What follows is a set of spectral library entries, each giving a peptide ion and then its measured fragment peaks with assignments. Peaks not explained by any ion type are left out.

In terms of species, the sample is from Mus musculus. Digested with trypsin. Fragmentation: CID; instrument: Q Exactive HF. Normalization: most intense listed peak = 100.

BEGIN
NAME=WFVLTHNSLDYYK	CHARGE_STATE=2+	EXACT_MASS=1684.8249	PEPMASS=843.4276
n, m/z, relative abundance, label
1, 306.164, 6, a2
2, 334.156, 7, b2
3, 433.221, 3, b3
4, 473.240, 6, y3
5, 570.770, 2, y9^2
6, 588.269, 5, y4
7, 676.852, 6, y11^2
8, 788.381, 3, y6
9, 880.459, 2, b7-18
10, 902.422, 5, y7
11, 1140.535, 4, y9
12, 1213.580, 3, b10
13, 1352.690, 11, y11
14, 1499.764, 6, y12
15, 1685.837, 100, precursor
END
Est. probability: 99%

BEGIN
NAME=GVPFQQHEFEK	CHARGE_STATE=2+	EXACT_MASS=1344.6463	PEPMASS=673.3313
n, m/z, relative abundance, label
1, 423.225, 5, y3
2, 473.226, 4, y7^2
3, 586.282, 6, y9-18^2
4, 689.332, 4, y5
5, 767.348, 5, PFQQHE internal
6, 794.408, 10, b7
7, 817.385, 14, y6
8, 927.423, 4, y7-18
9, 945.435, 10, y7
10, 1189.561, 100, y9
END
Est. probability: 99%